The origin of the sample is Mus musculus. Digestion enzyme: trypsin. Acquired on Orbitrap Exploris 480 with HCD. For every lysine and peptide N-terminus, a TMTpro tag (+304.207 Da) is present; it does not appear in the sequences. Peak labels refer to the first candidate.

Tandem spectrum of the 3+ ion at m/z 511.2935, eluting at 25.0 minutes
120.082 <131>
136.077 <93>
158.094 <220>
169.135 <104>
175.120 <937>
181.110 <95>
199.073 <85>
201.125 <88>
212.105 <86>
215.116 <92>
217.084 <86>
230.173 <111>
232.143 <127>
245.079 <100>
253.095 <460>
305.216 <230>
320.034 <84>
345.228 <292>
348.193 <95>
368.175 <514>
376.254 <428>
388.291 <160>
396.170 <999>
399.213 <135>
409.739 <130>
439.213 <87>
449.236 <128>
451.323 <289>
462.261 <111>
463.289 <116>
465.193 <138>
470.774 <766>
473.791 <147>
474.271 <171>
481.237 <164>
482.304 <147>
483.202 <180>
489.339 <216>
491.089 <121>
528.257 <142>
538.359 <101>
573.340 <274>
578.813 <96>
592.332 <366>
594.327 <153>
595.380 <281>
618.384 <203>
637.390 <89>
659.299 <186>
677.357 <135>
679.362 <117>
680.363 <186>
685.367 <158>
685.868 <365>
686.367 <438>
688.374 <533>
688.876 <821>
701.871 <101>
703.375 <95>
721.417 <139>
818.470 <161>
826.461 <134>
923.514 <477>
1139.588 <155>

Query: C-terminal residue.
Arginine (R)

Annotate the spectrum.
y1-NH3 158.094, y1 175.120, y2-NH3 215.116, y2 232.143, cleaved tag 305.216, y3 345.228, b1 376.254, y8-NH3 2+ 462.261, b2 463.289, y8 2+ 470.774, y4 474.271, y5 573.340, y10 2+ 578.813, b3 592.332, b8 2+ 594.327, y7-NH3 826.461, y8-NH3 923.514, y10-NH3 1139.588

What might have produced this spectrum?
- ASEPNRVELGR: very high, 99%

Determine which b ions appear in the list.
b1, b2, b3 and b8.

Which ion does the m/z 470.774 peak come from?
The signal at m/z 470.774 corresponds to y8 2+, namely the last 8 residues (PNRVELGR), charge 2+.